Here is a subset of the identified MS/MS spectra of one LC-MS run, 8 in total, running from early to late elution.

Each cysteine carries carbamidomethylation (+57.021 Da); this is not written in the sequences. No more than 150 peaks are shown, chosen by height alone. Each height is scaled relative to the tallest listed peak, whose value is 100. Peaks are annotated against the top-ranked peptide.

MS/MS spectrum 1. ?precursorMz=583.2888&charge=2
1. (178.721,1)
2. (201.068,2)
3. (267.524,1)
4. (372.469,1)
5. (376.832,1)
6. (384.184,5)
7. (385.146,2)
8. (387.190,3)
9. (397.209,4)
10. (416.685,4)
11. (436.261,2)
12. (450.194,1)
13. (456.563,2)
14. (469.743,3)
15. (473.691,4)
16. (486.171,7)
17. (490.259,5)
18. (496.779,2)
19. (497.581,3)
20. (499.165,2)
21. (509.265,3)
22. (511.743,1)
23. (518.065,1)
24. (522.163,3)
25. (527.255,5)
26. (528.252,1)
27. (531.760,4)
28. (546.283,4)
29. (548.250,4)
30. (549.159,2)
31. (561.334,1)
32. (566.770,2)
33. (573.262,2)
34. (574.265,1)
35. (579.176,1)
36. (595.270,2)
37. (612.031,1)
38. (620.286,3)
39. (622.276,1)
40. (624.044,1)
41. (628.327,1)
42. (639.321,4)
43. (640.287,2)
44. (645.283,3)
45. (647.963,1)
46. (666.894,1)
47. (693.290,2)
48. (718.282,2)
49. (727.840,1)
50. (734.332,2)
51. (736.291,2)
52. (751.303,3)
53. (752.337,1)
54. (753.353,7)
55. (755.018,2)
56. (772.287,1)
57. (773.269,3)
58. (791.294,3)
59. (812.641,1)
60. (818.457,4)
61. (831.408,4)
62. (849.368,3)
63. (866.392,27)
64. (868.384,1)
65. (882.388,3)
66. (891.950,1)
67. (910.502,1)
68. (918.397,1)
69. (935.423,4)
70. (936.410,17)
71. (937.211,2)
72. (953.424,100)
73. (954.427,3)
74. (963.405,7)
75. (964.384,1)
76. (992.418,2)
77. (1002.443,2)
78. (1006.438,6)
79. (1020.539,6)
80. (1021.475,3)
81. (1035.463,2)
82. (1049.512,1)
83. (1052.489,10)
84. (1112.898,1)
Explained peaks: 953.424 [y8]; 866.392 [y7]; 936.410 [y8-17]; 1052.489 [y9]; 397.209 [b4-17]; 935.423 [y8-18]; 639.321 [b6-18]; 509.265 [y4]; 954.427 [y8 M+1]; 849.368 [y7-17]; 1002.443 [b9-17]; 1035.463 [y9-17]; 640.287 [b6-17]
Matches:
- IVSNNEQYAK - 0.90
Order not shown by the fragments: N4-E6, Q7-K10

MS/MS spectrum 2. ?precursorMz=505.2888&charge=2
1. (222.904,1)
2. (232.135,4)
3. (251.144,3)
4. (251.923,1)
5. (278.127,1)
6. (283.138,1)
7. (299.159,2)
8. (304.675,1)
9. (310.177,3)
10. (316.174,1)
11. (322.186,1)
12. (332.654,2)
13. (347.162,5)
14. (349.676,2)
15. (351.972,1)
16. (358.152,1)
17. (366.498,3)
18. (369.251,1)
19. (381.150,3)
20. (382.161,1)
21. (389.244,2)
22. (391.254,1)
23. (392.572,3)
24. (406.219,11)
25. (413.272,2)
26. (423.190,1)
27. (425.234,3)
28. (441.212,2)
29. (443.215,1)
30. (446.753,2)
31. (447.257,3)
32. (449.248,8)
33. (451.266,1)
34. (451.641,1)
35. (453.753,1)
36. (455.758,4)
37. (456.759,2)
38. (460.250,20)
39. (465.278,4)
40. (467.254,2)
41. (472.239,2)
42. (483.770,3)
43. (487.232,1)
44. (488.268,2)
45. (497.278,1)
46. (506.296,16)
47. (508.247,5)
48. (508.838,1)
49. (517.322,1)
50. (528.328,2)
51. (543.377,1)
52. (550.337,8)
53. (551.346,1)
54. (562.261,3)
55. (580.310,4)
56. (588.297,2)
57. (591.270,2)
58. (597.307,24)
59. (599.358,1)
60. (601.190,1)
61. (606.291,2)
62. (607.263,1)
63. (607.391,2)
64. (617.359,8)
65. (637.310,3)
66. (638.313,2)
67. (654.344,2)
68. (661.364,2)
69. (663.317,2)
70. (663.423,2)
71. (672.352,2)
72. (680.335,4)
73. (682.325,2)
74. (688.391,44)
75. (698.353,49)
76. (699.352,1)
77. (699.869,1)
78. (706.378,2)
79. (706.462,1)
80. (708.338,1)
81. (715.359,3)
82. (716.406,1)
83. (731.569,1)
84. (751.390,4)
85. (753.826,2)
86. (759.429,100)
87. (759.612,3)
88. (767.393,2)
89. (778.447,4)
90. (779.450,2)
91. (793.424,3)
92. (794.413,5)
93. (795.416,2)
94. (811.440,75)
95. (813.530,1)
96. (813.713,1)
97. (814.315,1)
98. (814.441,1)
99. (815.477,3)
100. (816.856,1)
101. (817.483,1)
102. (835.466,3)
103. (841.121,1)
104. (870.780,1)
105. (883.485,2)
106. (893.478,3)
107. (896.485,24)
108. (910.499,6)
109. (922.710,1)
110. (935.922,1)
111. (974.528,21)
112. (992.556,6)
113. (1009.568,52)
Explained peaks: 811.440 [y7]; 698.353 [y6]; 597.307 [y5]; 460.250 [y4]; 406.219 [y7^2]; 550.337 [b5]; 910.499 [y8]; 794.413 [y7-17]; 347.162 [y3]; 455.758 [y8^2]; 465.278 [internal LTHL]; 680.335 [y6-18]; 778.447 [b7]; 893.478 [y8-17]; 793.424 [y7-18]; 835.466 [b8]; 663.423 [b6]; 779.450 [b7 M+1]; 795.416 [y7-17 M+1]; 349.676 [y6^2]; 413.272 [b4]; 299.159 [y5^2]; 446.753 [y8-18^2]; 443.215 [y4-17]; 451.266 [internal VLTH]; 699.352 [y6 M+1]
Matches:
- VVLTHLDGR - 0.99
Order not shown by the fragments: none

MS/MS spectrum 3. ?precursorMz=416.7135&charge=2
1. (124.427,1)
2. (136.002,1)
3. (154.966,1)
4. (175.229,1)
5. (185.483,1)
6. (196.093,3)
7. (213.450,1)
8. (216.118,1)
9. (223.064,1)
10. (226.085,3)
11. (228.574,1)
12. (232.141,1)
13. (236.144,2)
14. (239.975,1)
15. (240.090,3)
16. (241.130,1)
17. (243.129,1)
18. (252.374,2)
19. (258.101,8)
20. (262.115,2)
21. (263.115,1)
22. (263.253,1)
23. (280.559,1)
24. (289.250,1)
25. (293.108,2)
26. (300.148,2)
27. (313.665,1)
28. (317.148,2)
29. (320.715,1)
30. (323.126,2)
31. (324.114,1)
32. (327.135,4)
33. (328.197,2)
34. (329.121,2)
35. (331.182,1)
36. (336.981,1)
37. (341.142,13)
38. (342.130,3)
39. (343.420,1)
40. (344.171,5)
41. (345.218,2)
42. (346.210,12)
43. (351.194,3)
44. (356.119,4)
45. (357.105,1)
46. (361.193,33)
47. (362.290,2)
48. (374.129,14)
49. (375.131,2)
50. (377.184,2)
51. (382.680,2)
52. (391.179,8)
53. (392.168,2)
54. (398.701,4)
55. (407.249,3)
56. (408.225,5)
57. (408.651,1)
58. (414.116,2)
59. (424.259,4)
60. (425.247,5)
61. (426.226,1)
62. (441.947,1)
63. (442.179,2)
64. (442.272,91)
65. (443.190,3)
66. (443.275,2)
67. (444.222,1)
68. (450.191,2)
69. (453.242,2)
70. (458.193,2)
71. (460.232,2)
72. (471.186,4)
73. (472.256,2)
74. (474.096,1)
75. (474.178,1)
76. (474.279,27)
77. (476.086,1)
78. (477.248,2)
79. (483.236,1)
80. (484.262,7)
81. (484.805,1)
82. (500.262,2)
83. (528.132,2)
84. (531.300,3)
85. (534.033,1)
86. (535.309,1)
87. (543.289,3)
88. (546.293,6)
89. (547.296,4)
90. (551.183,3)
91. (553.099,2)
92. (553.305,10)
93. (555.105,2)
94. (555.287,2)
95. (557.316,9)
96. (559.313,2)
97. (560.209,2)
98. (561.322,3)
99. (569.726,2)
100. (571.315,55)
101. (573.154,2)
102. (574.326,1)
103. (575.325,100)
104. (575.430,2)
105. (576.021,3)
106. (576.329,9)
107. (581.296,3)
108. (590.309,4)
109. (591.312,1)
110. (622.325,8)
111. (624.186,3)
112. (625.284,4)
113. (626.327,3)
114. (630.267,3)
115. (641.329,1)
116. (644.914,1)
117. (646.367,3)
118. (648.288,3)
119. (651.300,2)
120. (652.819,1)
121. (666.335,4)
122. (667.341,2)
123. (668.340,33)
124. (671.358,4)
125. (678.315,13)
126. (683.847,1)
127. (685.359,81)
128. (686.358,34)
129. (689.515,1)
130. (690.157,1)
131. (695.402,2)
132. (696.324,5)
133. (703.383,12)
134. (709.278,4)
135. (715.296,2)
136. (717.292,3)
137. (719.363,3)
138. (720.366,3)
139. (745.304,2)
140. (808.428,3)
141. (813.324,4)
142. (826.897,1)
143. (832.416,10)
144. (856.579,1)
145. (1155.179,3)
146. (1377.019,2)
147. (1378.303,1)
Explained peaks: 442.272 [y4]; 685.359 [y6]; 571.315 [y5]; 686.358 [y6 M+1]; 668.340 [y6-17]; 374.129 [b3-17]; 341.142 [internal NEP]; 832.416 [precursor]; 553.305 [y5-18]; 425.247 [y4-17]; 471.186 [b4-17]; 424.259 [y4-18]; 375.131 [b3-17 M+1]; 262.115 [b2]; 345.218 [y3]; 443.275 [y4 M+1]; 328.197 [y3-17]; 232.141 [y2]
Matches:
- FNEPLGR - 0.95
Order not shown by the fragments: G6-R7

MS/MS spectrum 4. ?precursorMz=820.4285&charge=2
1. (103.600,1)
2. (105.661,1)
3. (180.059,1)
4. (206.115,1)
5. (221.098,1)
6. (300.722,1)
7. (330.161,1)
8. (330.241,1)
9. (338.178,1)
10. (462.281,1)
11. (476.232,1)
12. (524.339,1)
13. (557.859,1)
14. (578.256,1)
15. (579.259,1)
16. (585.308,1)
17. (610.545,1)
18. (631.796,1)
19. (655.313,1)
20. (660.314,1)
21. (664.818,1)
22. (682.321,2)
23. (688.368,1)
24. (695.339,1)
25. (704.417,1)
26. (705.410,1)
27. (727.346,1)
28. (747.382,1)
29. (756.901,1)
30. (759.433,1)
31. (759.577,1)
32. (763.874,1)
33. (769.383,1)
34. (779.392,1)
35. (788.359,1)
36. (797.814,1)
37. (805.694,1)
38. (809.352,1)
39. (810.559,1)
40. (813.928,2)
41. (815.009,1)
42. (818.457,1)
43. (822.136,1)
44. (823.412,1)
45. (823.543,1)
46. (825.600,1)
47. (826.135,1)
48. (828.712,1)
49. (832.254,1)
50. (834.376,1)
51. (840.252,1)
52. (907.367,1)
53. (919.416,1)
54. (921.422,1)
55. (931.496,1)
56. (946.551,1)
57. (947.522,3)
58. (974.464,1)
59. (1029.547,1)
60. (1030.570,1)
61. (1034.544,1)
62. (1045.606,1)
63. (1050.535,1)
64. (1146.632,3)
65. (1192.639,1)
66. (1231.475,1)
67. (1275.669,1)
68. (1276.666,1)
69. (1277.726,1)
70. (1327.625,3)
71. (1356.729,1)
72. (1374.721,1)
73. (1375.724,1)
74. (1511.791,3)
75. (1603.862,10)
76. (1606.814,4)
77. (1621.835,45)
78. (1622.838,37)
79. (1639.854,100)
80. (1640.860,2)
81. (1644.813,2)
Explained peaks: 1639.854 [precursor]; 1146.632 [y10]; 1511.791 [y13]; 682.321 [b12-17^2]; 1640.860 [precursor M+1]; 1374.721 [y12]; 1045.606 [y9]; 1275.669 [y11]; 1356.729 [y12-18]; 704.417 [y6]; 578.256 [b5-17]; 631.796 [b11-17^2]; 1375.724 [y12 M+1]; 579.259 [b5-17 M+1]; 747.382 [b13^2]; 818.457 [y7]; 462.281 [y4]; 919.416 [b8-17]; 1276.666 [y11 M+1]
Matches:
- QHVETVQNLETTLK - 0.90
Order not shown by the fragments: V6-Q7, L9-E10, T11-L13

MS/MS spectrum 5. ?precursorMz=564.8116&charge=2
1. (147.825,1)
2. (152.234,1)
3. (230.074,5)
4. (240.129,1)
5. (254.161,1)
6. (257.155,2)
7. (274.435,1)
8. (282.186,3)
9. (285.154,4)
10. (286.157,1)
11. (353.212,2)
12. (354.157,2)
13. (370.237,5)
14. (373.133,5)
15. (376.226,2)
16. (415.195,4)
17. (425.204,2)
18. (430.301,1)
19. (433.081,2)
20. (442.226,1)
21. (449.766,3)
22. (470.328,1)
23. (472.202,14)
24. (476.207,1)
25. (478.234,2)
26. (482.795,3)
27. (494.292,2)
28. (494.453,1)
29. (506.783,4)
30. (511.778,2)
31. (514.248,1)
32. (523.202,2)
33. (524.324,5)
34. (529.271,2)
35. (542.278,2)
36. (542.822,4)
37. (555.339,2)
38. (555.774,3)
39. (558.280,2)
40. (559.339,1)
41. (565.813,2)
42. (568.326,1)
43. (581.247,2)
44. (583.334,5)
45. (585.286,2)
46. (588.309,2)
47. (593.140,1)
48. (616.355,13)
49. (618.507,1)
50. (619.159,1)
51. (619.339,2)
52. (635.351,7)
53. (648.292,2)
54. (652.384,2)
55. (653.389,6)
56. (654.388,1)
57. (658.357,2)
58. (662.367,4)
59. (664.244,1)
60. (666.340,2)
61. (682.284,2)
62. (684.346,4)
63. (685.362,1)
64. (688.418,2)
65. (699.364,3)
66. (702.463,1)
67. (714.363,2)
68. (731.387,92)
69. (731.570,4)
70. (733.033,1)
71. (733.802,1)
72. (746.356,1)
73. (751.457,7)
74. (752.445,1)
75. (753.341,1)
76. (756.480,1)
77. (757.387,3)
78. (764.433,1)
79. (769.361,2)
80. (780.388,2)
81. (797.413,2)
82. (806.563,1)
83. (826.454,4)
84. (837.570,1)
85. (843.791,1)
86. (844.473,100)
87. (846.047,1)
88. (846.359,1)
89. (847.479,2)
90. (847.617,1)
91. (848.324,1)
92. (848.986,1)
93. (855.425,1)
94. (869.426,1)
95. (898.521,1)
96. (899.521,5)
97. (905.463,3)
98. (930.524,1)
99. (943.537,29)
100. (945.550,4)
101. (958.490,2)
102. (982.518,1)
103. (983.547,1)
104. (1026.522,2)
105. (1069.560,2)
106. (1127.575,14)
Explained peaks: 844.473 [y8]; 731.387 [y7]; 943.537 [y9]; 616.355 [y6]; 373.133 [internal DGEA]; 285.154 [b3]; 826.454 [y8-18]; 257.155 [a3]; 714.363 [y7-17]; 753.341 [b8-17]; 869.426 [b9]; 286.157 [b3 M+1]; 559.339 [y5]; 982.518 [b10]; 442.226 [internal NVLD]; 430.301 [y4]
Matches:
- ANVLDGEAVIK - 0.99
Order not shown by the fragments: A1-N2, A8-V9

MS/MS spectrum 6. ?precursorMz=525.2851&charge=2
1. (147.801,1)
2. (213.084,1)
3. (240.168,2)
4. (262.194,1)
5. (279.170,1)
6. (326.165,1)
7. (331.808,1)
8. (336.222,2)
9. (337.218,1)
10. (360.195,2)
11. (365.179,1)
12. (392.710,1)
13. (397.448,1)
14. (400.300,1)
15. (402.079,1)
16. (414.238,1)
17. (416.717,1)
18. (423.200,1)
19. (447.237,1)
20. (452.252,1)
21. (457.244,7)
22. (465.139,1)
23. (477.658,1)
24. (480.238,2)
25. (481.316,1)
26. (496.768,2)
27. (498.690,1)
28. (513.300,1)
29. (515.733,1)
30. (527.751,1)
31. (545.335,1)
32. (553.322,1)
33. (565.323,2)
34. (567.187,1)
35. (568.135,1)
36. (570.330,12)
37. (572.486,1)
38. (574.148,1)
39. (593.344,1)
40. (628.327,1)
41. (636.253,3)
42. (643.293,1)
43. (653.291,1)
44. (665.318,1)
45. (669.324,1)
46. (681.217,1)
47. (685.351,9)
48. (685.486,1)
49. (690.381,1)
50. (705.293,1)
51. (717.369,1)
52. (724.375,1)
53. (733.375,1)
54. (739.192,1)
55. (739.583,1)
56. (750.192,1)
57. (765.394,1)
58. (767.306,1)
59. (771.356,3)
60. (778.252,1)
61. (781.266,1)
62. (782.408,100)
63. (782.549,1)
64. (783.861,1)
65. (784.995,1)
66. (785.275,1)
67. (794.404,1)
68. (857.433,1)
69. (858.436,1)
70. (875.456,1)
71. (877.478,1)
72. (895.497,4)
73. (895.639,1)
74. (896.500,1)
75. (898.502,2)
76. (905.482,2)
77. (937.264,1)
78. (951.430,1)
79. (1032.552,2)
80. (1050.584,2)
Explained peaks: 782.408 [y7]; 570.330 [y5]; 685.351 [y6]; 457.244 [y4]; 895.497 [y8]; 360.195 [y3]; 480.238 [b5]; 240.168 [a3]; 496.768 [y9^2]; 765.394 [y7-17]; 877.478 [y8-18]; 857.433 [b9-18]; 326.165 [internal LPD]; 690.381 [b7]; 875.456 [b9]; 858.436 [b9-18 M+1]; 213.084 [internal PD]; 896.500 [y8 M+1]
Matches:
- GPLPDLPGQR - 0.99
Order not shown by the fragments: G8-Q9

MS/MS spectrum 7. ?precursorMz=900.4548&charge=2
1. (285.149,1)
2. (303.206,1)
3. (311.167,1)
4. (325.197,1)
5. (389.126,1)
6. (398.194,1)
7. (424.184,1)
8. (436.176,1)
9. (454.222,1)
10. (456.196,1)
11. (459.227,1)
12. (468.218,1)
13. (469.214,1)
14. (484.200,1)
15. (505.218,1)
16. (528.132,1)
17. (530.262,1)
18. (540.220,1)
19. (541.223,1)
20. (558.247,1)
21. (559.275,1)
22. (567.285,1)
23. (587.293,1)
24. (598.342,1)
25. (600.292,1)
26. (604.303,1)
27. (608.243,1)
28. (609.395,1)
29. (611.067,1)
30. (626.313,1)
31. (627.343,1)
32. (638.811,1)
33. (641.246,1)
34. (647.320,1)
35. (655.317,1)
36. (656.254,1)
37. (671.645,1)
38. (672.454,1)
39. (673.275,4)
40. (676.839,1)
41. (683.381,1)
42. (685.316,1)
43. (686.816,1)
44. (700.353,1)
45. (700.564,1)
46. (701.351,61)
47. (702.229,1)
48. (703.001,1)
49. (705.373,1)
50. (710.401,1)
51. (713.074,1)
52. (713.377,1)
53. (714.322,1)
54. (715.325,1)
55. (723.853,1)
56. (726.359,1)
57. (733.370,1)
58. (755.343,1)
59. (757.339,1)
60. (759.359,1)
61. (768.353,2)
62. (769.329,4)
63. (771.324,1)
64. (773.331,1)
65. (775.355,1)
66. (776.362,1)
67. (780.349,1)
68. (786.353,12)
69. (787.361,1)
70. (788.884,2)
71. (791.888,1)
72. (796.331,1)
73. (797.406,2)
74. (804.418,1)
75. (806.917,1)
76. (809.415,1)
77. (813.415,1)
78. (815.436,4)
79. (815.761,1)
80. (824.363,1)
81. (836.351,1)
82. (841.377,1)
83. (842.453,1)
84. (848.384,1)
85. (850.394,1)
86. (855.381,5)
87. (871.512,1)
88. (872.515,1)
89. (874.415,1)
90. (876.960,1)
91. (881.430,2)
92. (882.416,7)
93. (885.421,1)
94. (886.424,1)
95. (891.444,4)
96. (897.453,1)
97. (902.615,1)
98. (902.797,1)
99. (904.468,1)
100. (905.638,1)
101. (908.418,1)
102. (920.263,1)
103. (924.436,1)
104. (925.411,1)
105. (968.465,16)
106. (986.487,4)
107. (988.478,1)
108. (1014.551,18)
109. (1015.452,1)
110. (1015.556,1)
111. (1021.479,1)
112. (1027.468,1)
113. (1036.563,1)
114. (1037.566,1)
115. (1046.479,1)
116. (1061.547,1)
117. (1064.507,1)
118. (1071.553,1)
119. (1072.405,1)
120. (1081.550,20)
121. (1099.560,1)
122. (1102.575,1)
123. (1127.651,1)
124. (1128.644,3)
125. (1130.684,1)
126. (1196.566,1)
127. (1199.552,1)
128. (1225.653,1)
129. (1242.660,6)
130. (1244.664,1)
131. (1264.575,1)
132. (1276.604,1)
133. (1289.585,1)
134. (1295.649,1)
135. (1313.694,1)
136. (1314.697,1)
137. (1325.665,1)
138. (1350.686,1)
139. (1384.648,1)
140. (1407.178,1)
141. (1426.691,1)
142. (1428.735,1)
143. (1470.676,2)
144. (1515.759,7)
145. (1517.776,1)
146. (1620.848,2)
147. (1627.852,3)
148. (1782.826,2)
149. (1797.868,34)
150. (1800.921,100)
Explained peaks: 701.351 [y6]; 1081.550 [b11-18]; 1014.551 [y9]; 968.465 [b10-18]; 786.353 [b8]; 882.416 [b9-17]; 1515.759 [y14]; 1242.660 [y11]; 769.329 [b8-17]; 891.444 [precursor-18^2]; 673.275 [b7]; 986.487 [b10]; 881.430 [b9-18]; 768.353 [b8-18]; 797.406 [y7-17]; 1313.694 [y12]; 1099.560 [b11]; 656.254 [b7-17]; 1314.697 [y12 M+1]; 604.303 [y5]; 787.361 [b8 M+1]; 1015.556 [y9 M+1]; 1426.691 [b14]; 1225.653 [y11-17]; 1127.651 [y10]; 389.126 [internal SDAD]; 1325.665 [b13]; 1428.735 [y13]; 285.149 [b3]; 558.247 [b6]
Matches:
- NGLSDADLISIPETAQR - 0.99
Order not shown by the fragments: N1-L3, I9-S10, A15-R17

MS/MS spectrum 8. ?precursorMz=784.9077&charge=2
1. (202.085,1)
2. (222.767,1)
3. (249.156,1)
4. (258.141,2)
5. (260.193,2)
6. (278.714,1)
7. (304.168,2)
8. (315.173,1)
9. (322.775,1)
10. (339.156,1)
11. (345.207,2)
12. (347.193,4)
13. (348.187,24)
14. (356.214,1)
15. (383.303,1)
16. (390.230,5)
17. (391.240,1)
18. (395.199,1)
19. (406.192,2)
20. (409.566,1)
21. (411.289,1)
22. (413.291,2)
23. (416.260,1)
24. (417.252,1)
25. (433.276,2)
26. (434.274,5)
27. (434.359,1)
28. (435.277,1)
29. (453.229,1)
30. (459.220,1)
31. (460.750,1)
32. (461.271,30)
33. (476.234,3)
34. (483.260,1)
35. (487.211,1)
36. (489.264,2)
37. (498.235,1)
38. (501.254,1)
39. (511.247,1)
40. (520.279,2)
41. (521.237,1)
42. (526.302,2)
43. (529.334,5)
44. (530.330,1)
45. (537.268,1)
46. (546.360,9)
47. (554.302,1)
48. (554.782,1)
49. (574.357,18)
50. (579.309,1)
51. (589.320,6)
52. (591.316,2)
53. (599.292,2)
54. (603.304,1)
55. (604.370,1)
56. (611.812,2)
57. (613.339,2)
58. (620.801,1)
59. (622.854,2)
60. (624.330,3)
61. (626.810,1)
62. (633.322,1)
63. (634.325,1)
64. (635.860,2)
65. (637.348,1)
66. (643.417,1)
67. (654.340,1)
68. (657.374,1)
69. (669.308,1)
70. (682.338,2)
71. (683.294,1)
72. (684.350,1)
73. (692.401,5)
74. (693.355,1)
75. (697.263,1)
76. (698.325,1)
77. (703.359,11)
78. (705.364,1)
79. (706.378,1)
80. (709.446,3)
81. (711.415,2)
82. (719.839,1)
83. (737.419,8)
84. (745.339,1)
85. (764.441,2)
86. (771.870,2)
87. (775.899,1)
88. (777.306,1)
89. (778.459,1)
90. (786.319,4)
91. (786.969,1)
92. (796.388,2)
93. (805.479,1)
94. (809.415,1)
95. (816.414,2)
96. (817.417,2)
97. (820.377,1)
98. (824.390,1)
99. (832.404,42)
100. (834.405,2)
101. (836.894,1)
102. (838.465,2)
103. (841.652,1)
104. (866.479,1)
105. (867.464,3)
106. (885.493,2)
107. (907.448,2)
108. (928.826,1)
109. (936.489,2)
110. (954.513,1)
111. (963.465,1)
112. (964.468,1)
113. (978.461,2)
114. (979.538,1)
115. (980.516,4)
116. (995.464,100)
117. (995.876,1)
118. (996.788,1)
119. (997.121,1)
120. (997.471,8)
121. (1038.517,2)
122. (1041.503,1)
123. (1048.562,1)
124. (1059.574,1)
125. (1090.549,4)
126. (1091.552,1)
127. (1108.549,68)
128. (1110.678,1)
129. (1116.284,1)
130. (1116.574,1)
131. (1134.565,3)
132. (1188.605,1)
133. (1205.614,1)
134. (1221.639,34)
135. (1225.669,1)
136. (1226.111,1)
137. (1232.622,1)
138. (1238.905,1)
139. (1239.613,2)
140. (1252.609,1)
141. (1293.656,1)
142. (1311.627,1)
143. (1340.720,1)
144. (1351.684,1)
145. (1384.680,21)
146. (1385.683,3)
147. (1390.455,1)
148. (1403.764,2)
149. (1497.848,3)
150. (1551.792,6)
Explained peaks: 995.464 [y8]; 1108.549 [y9]; 832.404 [y7]; 1221.639 [y10]; 461.271 [b4]; 348.187 [b3]; 1384.680 [y11]; 574.357 [b5]; 703.359 [y6]; 546.360 [a5]; 737.419 [b6]; 589.320 [y5]; 1090.549 [y9-18]; 347.193 [y3]; 980.516 [b8]; 476.234 [y4]; 1385.683 [y11 M+1]; 838.465 [a7]; 433.276 [a4]; 978.461 [y8-17]; 258.141 [y2-18]; 1091.552 [y9-18 M+1]; 554.782 [y9^2]; 498.235 [y8^2]; 866.479 [b7]; 1293.656 [b11]; 963.465 [b8-17]; 1205.614 [b10-17]; 775.899 [precursor-18^2]; 964.468 [b8-17 M+1]; 684.350 [y11-17^2]
Matches:
- ALYLLYENLEAEK - 0.99
Order not shown by the fragments: A1-L2, E12-K13

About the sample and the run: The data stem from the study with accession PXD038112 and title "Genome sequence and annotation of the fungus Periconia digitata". Organism(s): Periconia digitata. Sample details: strain: Y3 (CNCM I-4278); material: mycelium. Protein digestion was performed with trypsin. The mass spectrometer was timsTOF Pro.